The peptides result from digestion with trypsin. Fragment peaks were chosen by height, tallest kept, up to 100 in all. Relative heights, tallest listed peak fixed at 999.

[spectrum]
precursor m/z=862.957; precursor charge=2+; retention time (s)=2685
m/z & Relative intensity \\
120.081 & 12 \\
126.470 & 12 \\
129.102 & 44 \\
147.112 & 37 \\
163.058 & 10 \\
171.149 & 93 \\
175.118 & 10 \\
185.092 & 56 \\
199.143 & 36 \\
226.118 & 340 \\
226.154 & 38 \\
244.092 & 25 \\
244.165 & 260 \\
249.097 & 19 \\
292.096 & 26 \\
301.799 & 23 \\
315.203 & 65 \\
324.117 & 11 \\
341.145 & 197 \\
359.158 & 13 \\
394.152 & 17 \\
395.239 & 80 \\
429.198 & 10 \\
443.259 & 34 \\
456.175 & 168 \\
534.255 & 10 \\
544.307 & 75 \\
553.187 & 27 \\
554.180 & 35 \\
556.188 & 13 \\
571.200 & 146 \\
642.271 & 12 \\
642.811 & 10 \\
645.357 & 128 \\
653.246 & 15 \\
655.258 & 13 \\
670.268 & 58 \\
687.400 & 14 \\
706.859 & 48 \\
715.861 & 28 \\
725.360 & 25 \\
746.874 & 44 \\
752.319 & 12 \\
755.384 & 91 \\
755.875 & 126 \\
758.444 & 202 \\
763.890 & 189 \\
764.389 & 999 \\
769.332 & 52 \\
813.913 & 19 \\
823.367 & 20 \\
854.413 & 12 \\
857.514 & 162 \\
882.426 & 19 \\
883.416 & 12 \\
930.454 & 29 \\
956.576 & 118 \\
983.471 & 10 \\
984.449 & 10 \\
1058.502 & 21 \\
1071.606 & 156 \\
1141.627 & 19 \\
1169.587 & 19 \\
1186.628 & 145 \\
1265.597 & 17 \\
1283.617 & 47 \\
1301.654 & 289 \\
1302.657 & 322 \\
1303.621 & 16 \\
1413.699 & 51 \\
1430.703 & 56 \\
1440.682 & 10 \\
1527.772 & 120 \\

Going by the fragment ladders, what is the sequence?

The uncharged mass of the precursor at m/z 862.957 (2+) is 1723.899 Da.

y series, C-terminal end first, starting from the mass of water plus a proton (19.018):
y1 147.112: +128.094 = K
y2 244.165: +97.053 = P
y3 315.203: +71.038 = A
y4 443.259: +128.056 = Q
y5 544.307: +101.048 = T
y6 645.357: +101.050 = T
y7 758.444: +113.087 = L/I
y8 857.514: +99.070 = V
y9 956.576: +99.062 = V
y10 1071.606: +115.030 = D
y11 1186.628: +115.022 = a mass that would fit D
y12 1301.654: +115.026 = D
The whole peptide (MH+) lies 423.25 above the last y ion, matching residues left unassigned

b-ion series, N-terminus onward, starting at 1.007 (a proton):
b2 199.143: +198.136 = a mass that would fit V + V
b? 769.332: +570.189 = residues left unassigned

Given the precursor mass, the b ion at 199.143 and the y ion at 1301.654 break bonds that are 225.12 apart: possibly P + Q (order not shown)

What the steps support is {198.136}{225.12}D{115.022}DVVLTTQAPK; they leave the rest open. L = Leu or Ile.

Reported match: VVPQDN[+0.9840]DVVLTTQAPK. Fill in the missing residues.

VV weighs 198.137, for the gap of 198.136.
PQ weighs 225.111, for the gap of 225.12.
N[+0.9840] weighs 115.027, for the gap of 115.022.
Its calculated mass is 1723.899 Da, and the precursor gives 1723.899.

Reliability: near certain
Assigned peaks:
* 147.112 = y1
* 244.165 = y2
* 315.203 = y3
* 443.259 = y4
* 544.307 = y5
* 645.357 = y6
* 758.444 = y7
* 857.514 = y8
* 956.576 = y9
* 1071.606 = y10
* 1186.628 = y11
* 1301.654 = y12
* 763.890 = y14^2
* 199.143 = b2
* 769.332 = b7
* 129.102 = y1-18
* 226.154 = y2-18
* 1169.587 = y11-17
* 642.811 = y12-17^2
* 755.384 = y14-17^2
* 752.319 = b7-17
* 171.149 = a2
* 341.145 = internal PQD
* 429.198 = internal N[+0.9840]DVV
* 456.175 = internal PQDN[+0.9840]
* 571.200 = internal PQDN[+0.9840]D
* 670.268 = internal PQDN[+0.9840]DV
* 1302.657 = y12 isotope